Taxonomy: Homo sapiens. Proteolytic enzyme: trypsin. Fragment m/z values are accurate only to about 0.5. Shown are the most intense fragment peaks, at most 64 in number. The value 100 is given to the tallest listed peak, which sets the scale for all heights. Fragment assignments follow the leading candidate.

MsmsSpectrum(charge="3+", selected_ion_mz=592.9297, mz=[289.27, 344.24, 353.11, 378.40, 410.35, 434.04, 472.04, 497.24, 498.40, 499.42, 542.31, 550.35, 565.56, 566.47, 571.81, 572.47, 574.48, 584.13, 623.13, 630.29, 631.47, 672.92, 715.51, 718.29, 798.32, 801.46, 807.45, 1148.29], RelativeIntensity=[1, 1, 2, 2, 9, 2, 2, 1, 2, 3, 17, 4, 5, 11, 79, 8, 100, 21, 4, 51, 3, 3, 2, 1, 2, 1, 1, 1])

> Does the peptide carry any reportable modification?
Affirmative: oxidation on M1 and oxidation on M11.

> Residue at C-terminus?
Arginine (R)

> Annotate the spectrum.
y5 at 630.29; y11^2 at 672.92; b6^2 at 410.35; b9^2 +VND at 574.48; b10^2 +P at 623.13; y5 13C at 631.47

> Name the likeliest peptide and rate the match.
M(ox)REDRDVNDPM(ox)PNR - very high, 99%

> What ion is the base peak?
The ion at m/z 574.48 is b9^2, corresponding to the first 9 residues (MREDRDVND), charge 2+.

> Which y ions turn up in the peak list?
y5 and y11.

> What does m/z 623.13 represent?
m/z 623.13 is identified as b10^2, representing the first 10 residues (MREDRDVNDP), charge 2+.

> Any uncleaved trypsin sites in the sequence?
2: after R2 and R5.